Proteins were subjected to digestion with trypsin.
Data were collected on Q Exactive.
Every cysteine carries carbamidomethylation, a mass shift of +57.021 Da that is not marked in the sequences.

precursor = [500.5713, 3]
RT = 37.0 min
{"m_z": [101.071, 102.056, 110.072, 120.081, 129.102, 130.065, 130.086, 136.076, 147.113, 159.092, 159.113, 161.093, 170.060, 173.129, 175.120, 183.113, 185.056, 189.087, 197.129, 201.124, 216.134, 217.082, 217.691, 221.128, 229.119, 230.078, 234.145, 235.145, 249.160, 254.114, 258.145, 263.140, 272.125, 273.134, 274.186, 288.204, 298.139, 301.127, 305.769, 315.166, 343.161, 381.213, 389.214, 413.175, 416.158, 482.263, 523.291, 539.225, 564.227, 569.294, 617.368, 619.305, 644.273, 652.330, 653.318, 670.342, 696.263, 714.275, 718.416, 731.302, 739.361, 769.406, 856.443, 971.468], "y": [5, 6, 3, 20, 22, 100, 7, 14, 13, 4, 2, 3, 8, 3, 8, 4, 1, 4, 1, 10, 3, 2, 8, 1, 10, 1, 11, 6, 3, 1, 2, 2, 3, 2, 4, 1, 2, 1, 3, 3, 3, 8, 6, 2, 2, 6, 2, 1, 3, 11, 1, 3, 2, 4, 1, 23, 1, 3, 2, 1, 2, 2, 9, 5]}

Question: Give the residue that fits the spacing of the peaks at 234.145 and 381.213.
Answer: gap=147.068; residue=phenylalanine (F); residue mass=147.068

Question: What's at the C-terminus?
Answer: The residue is lysine (K).

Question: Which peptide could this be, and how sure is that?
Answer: LDNWDSVTSTFSK
Confidence in the match: 0.99

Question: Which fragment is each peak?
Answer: 147.113 y1, 234.145 y2, 381.213 y3, 482.263 y4, 569.294 y5, 670.342 y6, 769.406 y7, 856.443 y8, 971.468 y9, 229.119 b2, 343.161 b3, 644.273 b5, 731.302 b6, 129.102 y1-H2O, 130.086 y1-NH3, 216.134 y2-H2O, 652.330 y6-H2O, 653.318 y6-NH3, 714.275 b6-NH3, 201.124 a2, 315.166 a3, 416.158 int DNW, 120.081 F immonium, 159.092 W immonium

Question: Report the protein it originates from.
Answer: Apolipoprotein A-I (APOA1, P02647), residues 71 to 83.

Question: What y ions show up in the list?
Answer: y1, y2, y3, y4, y5, y6, y7, y8 and y9.

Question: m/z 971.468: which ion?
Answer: Ion y9 is the peak at m/z 971.468: the last 9 residues (DSVTSTFSK), charge 1+.

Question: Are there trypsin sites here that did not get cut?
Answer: Zero missed sites.